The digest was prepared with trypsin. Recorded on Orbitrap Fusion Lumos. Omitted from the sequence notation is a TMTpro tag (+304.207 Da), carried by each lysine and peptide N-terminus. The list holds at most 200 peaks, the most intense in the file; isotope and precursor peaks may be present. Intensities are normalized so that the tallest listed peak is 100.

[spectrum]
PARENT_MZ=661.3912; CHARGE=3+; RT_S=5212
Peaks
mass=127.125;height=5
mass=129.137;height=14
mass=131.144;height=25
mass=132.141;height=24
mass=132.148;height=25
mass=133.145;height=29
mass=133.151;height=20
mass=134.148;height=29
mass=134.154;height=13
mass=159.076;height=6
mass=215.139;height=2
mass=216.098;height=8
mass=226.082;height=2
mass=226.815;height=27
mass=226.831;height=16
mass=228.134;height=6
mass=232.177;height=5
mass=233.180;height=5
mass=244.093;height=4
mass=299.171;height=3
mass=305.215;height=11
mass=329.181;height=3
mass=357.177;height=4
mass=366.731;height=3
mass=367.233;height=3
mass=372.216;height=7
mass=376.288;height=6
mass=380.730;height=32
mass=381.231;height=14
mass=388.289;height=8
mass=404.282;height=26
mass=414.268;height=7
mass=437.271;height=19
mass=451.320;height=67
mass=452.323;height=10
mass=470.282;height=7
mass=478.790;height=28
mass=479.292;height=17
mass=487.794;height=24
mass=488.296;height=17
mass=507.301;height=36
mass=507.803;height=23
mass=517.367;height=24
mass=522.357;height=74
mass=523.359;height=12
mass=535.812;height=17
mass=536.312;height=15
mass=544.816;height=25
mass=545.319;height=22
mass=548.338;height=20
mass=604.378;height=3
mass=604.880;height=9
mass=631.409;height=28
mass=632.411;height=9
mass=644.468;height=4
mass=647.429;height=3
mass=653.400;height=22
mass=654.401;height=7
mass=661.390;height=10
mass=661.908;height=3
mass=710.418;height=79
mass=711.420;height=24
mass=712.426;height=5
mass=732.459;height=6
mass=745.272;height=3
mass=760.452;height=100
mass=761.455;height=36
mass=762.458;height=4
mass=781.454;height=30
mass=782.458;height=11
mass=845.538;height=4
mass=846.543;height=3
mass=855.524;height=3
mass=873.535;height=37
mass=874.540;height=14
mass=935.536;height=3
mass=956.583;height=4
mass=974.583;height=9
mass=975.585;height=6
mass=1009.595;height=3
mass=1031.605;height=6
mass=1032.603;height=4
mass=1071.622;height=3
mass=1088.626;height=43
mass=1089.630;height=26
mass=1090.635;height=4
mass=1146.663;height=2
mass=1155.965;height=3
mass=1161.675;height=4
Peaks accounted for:
  451.320 y1 +K
  522.357 y2 +A
  653.400 y3 +M
  710.418 y4 +G
  781.454 y5 +A
  404.282 b1 +V
  517.367 b2 +I
  631.409 b3 +N
  760.452 b4 +Q(deam)
  873.535 b5 +L
  974.583 b6 +T
  1031.605 b7 +G
  1088.626 b8 +G
  855.524 b5-H2O
  376.288 a1
  732.459 a4
  845.538 a5
  661.390 precursor+++
  159.076 int TG
  215.139 int LT
  216.098 int TGG
  228.134 int IN
  244.093 int NQ(deam)
  299.171 int GGLA
  329.181 int LTGG
  357.177 int INQ(deam)
  305.215 intact tag
  127.125 reporter
  129.137 reporter
  131.144 reporter
  132.141 reporter
  132.148 reporter
  133.145 reporter
  133.151 reporter
  134.148 reporter
  134.154 reporter
  452.323 y1 iso1
  523.359 y2 iso1
  632.411 b3 iso1
  654.401 y3 iso1
  711.420 y4 iso1
  712.426 y4 iso2
  761.455 b4 iso1
  762.458 b4 iso2
  782.458 y5 iso1
  846.543 a5 iso1
  874.540 b5 iso1
  975.585 b6 iso1
  1032.603 b7 iso1
  1089.630 b8 iso1
  1090.635 b8 iso2
Best hit: VINQ(deam)LTGGLAGMAK
Probability correct: 98%
Modifications: deamidation on Q4; Elemental formula: C75[13C]14H154N18[15N]4O25S; Monoisotopic mass: 1981.1527 Da; Explained intensity: 69%; Backbone bonds with an ion: 13 of 13; Neutral mass: 1981.152 Da; Order taken from the database: none